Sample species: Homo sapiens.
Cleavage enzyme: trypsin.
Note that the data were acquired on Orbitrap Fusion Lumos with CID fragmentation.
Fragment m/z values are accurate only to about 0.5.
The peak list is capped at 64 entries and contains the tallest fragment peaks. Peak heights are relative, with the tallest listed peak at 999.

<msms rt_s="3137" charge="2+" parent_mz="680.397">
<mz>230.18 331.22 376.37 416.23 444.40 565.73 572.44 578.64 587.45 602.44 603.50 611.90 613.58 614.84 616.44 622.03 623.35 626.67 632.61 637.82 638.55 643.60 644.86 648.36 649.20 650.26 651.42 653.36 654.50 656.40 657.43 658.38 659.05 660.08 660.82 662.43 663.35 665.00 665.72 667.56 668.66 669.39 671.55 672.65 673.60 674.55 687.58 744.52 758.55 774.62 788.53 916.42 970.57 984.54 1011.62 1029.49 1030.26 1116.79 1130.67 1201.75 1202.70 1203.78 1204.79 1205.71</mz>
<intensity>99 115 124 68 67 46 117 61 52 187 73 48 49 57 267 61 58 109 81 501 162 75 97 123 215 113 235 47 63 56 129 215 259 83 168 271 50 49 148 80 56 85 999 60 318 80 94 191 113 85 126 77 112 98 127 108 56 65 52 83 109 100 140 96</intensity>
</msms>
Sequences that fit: {"[TMT6plex]-DLNESPVK[TMT6plex]": "low, 60%", "another sequence or form": "low, 40%"}
Annotated peaks: y1 (376.37), b3 or y3 (572.44), parent-H2O++ (671.55), y5 (788.53), b7 (984.54)